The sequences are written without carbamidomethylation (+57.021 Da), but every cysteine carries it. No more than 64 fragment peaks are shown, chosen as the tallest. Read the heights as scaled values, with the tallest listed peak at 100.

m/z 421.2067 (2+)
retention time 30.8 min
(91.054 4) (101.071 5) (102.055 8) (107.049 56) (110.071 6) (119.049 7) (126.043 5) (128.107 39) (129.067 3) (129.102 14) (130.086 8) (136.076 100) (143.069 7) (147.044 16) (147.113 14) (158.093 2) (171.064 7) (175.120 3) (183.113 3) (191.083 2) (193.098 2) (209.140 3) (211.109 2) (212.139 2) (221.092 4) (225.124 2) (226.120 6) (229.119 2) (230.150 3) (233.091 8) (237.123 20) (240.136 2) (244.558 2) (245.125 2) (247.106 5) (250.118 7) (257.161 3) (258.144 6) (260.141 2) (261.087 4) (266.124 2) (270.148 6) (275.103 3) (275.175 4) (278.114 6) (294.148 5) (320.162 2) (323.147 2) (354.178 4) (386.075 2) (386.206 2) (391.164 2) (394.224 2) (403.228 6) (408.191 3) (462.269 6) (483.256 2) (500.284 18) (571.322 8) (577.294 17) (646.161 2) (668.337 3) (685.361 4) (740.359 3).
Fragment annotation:
136.076 imm Y
158.093 y1-NH3
175.120 y1
237.123 a2
245.125 y2-NH3
247.106 b2-H2O
462.269 y4
577.294 y5
740.359 y6
Hits:
1) TYDSISR, 95%
Modified residues: none | Elemental formula: C35H56N10O14 | Theoretical neutral mass: 840.3977 Da | Precursor mass error: +1.3 ppm | Share of listed intensity explained: 31% | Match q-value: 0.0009 | Protein match: Alpha-soluble NSF attachment protein (101743209, A0A8R2AG35) | Protein positions: 263-269 | Organism: Bombyx mori | Neutral mass: 840.399 Da

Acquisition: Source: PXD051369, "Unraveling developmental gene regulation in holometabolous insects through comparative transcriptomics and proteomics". The sample was sourced from Bombyx mori. Experimental condition: material: whole animal; time: egg, freshly laid (white); stage: egg. Protease used: trypsin. For these measurements the instrument was Orbitrap Exploris 480 and fragmentation was done by HCD.